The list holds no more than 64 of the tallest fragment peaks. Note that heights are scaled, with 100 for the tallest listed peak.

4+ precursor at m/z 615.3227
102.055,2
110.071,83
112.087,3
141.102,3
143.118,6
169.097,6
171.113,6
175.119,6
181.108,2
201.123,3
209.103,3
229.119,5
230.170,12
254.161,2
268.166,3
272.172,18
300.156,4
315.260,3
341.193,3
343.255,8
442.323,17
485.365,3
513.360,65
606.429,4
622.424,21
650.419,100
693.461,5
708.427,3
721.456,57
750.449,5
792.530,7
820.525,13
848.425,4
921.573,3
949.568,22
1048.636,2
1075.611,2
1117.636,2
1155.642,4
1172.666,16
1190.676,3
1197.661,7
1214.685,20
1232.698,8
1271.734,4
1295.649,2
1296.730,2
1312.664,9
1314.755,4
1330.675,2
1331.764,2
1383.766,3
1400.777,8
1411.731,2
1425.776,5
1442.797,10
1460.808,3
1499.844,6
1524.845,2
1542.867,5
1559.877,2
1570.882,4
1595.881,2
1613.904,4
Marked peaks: y1 +R (175.119), y2 +P (272.172), y6 (848.425), b1 +[+229.1629]-I (343.255), b2 +V (442.323), b3 +A (513.360), b4 +H (650.419), b5 +A (721.456), b6 +V (820.525), b7 +E (949.568), b8 +V (1048.636), y2-H2O (254.161), y3-H3PO4 (341.193), y6-H3PO4 (750.449), y11-H3PO4 (1312.664), y12-H3PO4 (1411.731), a1 (315.260), a3 (485.365), a4 (622.424), a5 (693.461), a6 (792.530), a7 (921.573), internal-PA-CO (141.102), internal-VA-CO (143.118), internal-PA (169.097), internal-VA (171.113), internal-AH-CO (181.108), internal-VE-CO (201.123), internal-AH (209.103), internal-VE (229.119), internal-VPA (268.166), internal-AVE (300.156), imm E (102.055), imm H (110.071), imm R-NH3 (112.087), tag ion (230.170)
Leading candidate: [+229.1629]-IVAHAVEVPAVQS[+79.9663]PRRS[+79.9663]PR (99%)
Modifications: a TMT 6/10/11-plex tag on the N-terminus, phosphorylation on S13 and phosphorylation on S17
Elemental formula: C98[13C]4H175N32[15N]O33P2
Calculated mass: 2457.2610 Da
Explained intensity: 79%
Bonds covered: 11 of 18
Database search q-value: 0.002
From protein: Sororin (CDCA5, Q96FF9)

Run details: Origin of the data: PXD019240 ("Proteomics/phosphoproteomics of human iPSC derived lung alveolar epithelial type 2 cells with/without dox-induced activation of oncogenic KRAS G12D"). Biological source: Homo sapiens. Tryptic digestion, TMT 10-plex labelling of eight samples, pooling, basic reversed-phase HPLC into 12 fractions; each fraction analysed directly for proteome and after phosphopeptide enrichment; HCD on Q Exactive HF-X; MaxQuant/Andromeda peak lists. The sample: strain: iPSC line with NKX2-1 GFP and SFTPC tdTomato reporters; material: iPSC-derived alveolar epithelial type 2 cells; genotype: doxycycline-inducible KRAS G12D in AAVS1; extract: phosphopeptide enrichment; tmt mix: doxycycline vs vehicle. Protein cleavage by trypsin. Data were collected on Q Exactive HF-X. Where isotope peaks gave a fragment's charge, it was converted to its singly charged m/z.